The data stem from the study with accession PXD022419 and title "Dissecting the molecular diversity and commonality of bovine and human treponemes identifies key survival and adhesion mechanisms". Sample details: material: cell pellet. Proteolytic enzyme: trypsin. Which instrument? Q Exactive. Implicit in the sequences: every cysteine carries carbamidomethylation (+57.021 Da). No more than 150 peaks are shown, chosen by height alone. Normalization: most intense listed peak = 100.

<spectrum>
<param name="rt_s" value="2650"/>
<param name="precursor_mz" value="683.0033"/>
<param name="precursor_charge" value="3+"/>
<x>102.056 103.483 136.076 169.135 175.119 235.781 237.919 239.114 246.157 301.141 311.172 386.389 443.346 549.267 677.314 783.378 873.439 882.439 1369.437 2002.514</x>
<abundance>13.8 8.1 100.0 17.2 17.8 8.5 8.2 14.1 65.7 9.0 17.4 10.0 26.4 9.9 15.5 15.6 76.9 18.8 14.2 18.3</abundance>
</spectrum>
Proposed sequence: THPNVSFVYEPVQSTDAR, probability 90%
Modified residues: none
Intensity explained: 75%
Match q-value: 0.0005
From protein: Maltodextrin-binding protein (HMPREF9195_02129, A0AA87NKD9)
Position in protein: 63-80
Peak assignments:
  102.056 immonium E
  136.076 immonium Y
  175.119 y1
  239.114 b2
  246.157 y2
  311.172 internal PNV
  549.267 y5
  677.314 y6
  783.378 b7
  873.439 y8
  882.439 b8